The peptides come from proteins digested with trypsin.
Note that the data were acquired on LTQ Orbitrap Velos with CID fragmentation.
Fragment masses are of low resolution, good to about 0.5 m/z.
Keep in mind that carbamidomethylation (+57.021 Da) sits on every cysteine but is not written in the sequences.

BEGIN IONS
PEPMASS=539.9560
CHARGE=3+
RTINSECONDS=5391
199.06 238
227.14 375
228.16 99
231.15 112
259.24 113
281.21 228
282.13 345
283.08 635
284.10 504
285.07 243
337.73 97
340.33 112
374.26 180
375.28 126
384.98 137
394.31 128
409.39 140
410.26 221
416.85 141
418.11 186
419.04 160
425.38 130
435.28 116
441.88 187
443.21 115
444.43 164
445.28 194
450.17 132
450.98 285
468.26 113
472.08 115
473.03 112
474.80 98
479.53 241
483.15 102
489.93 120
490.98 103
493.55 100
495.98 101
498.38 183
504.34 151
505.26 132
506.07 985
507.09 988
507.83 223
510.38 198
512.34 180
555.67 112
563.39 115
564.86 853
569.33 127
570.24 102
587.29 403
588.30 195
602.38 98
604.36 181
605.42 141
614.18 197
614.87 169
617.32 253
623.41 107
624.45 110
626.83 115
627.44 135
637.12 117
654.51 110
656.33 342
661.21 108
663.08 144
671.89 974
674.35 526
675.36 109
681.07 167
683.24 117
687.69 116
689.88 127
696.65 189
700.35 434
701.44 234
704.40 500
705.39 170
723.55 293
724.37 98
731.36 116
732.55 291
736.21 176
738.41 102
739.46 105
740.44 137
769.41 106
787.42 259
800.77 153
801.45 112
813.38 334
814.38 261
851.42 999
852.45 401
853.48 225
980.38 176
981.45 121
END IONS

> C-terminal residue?
Lysine [K].

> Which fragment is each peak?
y7²⁺ (394.31) | y8²⁺ (450.98) | y9²⁺ or b9-H2O²⁺ (507.09) | y10²⁺ (564.86) | y5 (587.29) | y5 M+1 (588.30) | y12²⁺ (671.89) | y6 (674.35) | y6 M+1 (675.36) | b6-H2O (700.35) | b6-H2O M+1 (701.44) | b13²⁺ (732.55) | y7 (787.42)

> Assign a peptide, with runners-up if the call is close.
1) QFDVDILISGHTHK[Label:13C(6)15N(2)] - 99%